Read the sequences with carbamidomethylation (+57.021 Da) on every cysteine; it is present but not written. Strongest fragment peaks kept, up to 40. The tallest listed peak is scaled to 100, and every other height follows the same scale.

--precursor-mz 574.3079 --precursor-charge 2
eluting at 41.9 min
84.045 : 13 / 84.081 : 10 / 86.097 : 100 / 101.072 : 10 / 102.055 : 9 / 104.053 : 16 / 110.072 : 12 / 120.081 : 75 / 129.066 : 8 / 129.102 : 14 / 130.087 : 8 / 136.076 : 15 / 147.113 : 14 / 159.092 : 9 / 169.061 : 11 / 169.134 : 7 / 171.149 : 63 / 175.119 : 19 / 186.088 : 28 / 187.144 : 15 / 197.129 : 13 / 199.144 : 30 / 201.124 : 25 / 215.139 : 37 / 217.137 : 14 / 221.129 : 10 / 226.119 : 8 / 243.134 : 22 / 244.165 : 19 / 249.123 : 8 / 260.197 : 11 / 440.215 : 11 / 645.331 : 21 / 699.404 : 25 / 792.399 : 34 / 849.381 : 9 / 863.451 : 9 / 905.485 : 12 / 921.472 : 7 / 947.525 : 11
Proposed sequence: ELIFNEVQR 80%; else something else 20%
Observed mass: 1146.601 Da
Ion assignments: immonium L/I = 86.097 | immonium F = 120.081 | a2 = 215.139 | y6 = 792.399 | b2 = 243.134 | y5 = 645.331 | y1 = 175.119 | immonium E-H2O = 84.045 | y7 = 905.485 | immonium Q = 101.072 | a1 = 102.055

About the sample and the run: Protease: trypsin. Acquired with HCD fragmentation.